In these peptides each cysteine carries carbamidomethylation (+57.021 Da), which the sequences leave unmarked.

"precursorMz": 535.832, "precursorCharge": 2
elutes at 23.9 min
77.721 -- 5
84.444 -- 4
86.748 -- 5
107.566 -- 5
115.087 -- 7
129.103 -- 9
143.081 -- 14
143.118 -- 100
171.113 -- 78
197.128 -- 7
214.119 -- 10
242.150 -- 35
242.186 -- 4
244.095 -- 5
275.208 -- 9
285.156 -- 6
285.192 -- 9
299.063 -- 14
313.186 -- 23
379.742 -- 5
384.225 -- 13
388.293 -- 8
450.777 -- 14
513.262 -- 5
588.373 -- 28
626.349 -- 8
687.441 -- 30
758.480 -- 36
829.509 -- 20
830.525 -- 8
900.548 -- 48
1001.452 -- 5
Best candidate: AVAAAVAELKK
Confidence: high
Not ruled out: -
Calculated monoisotopic mass: 1069.6495 Da
Share of listed intensity explained: 87%
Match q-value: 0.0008
Observed mass: 1069.649 Da
Residues the ladder does not order: A1-V2, A7-E8
Identified fragments:
143.118 → a2
171.113 → b2
900.548 → y9
758.480 → y7
242.150 → b3
687.441 → y6
588.373 → y5
313.186 → b4
829.509 → y8
143.081 → internal AA
450.777 → y9(2+)
384.225 → b5
214.119 → internal AAA
285.192 → a4
129.103 → y1-H2O
275.208 → y2
388.293 → y3
115.087 → internal AA-CO
379.742 → y7(2+)
242.186 → internal LK

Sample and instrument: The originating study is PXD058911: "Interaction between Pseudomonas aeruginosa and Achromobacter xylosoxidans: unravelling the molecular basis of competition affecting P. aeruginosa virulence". The study covers Pseudomonas aeruginosa and Achromobacter xylosoxidans. Protease: trypsin. Instrument | Q Exactive HF.